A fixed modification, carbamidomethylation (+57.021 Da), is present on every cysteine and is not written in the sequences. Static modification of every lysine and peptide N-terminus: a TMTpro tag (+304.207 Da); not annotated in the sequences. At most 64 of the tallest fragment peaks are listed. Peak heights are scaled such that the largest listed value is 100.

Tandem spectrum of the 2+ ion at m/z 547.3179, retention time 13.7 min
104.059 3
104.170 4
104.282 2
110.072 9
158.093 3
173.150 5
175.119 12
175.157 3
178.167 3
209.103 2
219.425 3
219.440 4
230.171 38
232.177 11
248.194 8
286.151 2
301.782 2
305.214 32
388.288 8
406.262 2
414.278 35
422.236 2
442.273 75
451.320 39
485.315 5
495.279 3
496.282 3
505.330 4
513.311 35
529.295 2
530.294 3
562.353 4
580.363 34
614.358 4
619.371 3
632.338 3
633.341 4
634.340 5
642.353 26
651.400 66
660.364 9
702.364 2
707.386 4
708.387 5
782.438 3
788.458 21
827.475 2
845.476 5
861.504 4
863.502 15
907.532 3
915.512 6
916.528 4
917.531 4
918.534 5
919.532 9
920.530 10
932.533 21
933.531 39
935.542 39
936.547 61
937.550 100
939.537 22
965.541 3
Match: TVNQTAR
Confidence: probable
Close rivals: none
PTMs: only the fixed ones
Precursor error: +0.0 ppm
Intensity explained: 6%
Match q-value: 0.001
Residues whose order the peaks leave open: Q4-A6
Fragment matches: {"y1": 175.119, "b1": 406.262, "b2": 505.330, "b3": 619.371, "y1-17": 158.093, "y5-18^2": 286.151, "cleaved tag": 305.214}

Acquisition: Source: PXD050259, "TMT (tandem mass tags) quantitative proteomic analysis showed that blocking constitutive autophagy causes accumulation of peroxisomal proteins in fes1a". The sample was obtained from Arabidopsis thaliana. Recorded for this sample: material: seedlings; medium: MS solid medium. Protease: trypsin. Spectra from Q Exactive HF, fragmentation method HCD.